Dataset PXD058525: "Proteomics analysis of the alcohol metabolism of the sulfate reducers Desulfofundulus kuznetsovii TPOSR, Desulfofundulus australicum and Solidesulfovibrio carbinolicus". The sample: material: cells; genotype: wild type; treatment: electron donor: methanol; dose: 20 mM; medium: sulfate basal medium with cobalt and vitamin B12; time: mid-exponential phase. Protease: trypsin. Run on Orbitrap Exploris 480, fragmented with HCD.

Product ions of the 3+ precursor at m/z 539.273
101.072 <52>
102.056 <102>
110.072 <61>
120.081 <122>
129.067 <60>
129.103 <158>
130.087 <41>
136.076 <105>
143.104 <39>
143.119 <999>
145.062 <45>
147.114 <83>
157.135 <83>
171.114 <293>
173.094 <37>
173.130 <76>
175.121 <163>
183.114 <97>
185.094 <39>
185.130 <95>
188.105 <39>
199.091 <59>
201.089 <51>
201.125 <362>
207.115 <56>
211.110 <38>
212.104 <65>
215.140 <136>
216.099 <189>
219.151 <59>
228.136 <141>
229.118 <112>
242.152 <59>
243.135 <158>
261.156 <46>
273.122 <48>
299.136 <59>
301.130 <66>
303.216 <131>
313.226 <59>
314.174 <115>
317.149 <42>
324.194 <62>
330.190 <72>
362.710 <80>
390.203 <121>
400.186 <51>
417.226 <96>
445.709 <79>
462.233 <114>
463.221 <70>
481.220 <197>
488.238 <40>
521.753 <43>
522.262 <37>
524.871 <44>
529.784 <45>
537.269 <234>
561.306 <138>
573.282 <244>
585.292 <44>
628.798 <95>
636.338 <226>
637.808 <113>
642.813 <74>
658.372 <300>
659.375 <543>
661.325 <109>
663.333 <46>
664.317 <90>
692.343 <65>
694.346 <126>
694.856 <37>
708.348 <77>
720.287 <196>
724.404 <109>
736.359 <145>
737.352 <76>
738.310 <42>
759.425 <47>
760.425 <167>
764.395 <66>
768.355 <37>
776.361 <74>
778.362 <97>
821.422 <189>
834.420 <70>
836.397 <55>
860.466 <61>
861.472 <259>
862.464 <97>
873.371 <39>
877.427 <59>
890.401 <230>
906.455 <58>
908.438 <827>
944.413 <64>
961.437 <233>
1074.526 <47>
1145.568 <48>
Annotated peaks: imm(Q) at 101.07 | a1 at 102.06 | y1 at 175.12 | a2 at 201.13 | b2-H2O at 211.11 | b2 at 229.12 | y2 at 303.22 | internal-LEA at 314.17 | b3-H2O at 324.19 | y7++ at 445.71 | y8++ at 481.22 | y10++ at 573.28 | y11-H2O++ at 628.80 | y11++ at 637.81 | y5 at 661.33 | y12++ at 694.35 | y6 at 776.36 | y7-NH3 at 873.37 | y7 at 890.40 | y8-NH3 at 944.41 | y8 at 961.44 | y9 at 1074.53 | y10 at 1145.57
Match: EVLEALANDQDDKR
Chance of being right: 99%
Calculated mass: 1614.7849 Da
Intensity explained: 24%
Backbone bonds with an ion: 10 of 13
Residues the ladder does not order: E1-V2, Q10-D12
Likely interfering peptide: GLSGQVFGGEK, 2+, precursor 539.78. Ions: y1 at 147.11 | b2 at 171.11 | y4 at 390.20 | y5 at 537.27 | y6 at 636.34 | y7 at 764.40 | y8 at 821.42